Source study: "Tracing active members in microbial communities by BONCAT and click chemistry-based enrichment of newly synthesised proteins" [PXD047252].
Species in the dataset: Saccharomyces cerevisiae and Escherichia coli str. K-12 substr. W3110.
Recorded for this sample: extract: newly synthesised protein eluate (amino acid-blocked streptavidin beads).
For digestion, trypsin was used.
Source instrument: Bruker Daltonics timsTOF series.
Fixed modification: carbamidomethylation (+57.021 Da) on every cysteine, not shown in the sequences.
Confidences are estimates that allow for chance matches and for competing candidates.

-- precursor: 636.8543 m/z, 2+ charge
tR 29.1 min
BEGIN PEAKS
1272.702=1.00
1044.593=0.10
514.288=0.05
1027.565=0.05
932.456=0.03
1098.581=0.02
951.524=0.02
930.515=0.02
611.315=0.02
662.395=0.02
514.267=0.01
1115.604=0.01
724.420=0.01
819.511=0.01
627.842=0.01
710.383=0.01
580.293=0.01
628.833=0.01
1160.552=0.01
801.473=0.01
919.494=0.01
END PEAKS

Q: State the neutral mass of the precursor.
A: Subtract 1.00728 from the m/z and multiply the result by 2: 1271.694 Da.

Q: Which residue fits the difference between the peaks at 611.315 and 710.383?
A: The spacing comes out at 99.068. That corresponds to valine (V), residue mass 99.068.

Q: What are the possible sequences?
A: VEPERVIQFR (almost certain, 99%)

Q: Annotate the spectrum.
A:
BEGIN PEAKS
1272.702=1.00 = prec
1044.593=0.10 = y8
514.288=0.05 = y8-NH3 2+
1027.565=0.05 = y8-NH3
932.456=0.03 = ?
1098.581=0.02 = b9
951.524=0.02 = b8
930.515=0.02 = y7-NH3
611.315=0.02 = b5
662.395=0.02 = y5
514.267=0.01 = ?
1115.604=0.01 = ?
724.420=0.01 = ?
819.511=0.01 = ?
627.842=0.01 = prec-H2O 2+
710.383=0.01 = b6
580.293=0.01 = ?
628.833=0.01 = ?
1160.552=0.01 = ?
801.473=0.01 = y6-NH3
919.494=0.01 = ?
END PEAKS